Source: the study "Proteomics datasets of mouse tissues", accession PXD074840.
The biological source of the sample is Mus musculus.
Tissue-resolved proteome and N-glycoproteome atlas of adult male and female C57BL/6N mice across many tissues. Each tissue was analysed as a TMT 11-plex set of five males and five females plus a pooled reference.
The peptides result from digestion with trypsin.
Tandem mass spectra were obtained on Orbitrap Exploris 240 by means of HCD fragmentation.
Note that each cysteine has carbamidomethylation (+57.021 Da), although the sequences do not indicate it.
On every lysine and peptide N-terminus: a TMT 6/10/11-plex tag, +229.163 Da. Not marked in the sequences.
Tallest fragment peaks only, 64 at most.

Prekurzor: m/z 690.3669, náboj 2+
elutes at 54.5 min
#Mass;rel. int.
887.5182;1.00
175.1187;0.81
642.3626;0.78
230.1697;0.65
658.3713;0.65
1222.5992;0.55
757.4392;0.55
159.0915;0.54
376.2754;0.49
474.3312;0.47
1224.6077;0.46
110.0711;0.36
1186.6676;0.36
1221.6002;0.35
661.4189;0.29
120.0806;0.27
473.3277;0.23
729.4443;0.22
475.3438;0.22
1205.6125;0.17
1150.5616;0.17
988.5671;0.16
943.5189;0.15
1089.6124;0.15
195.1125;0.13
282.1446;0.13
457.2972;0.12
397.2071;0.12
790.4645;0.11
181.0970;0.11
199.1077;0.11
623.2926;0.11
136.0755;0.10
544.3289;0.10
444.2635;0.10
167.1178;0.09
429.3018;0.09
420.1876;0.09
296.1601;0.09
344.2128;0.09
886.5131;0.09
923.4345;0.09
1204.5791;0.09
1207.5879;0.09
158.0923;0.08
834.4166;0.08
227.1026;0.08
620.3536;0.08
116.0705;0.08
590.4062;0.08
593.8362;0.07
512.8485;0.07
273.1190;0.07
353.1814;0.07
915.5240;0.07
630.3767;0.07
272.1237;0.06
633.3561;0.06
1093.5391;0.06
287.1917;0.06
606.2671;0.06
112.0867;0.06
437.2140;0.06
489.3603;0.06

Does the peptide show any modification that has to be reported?
No reportable modification.

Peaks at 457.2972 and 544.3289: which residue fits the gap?
A difference of 87.0317 is observed; it matches serine (S), residue mass 87.0320.

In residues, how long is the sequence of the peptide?
Residues: 10.

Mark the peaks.
175.1187 [y1 +R], 437.2140 [y3 +FD], 623.2926 [y4 +W], 923.4345 [y7 +SNV], 1093.5391 [y9 +GL], 287.1917 [b1 +G], 344.2128 [b2 +G], 457.2972 [b3 +L], 544.3289 [b4 +S], 658.3713 [b5 +N], 757.4392 [b6 +V], 943.5189 [b7 +W], 1205.6125 [b9 +FD], 158.0923 [y1-NH3], 273.1190 [y2-NH3], 420.1876 [y3-NH3], 606.2671 [y4-NH3], 429.3018 [a3], 630.3767 [a5], 729.4443 [a6], 915.5240 [a7], 112.0867 [immonium R-NH3], 120.0806 [immonium F], 159.0915 [immonium W], 230.1697 [intact tag]

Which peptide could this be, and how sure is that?
1. GGLSNVWFDR [confident]

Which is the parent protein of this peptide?
Lysophospholipase-like protein 1 (Lyplal1, Q3UFF7), residues 72 to 81.

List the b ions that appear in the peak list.
b1, b2, b3, b4, b5, b6, b7 and b9.

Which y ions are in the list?
y1, y3, y4, y7 and y9.

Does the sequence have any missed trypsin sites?
No.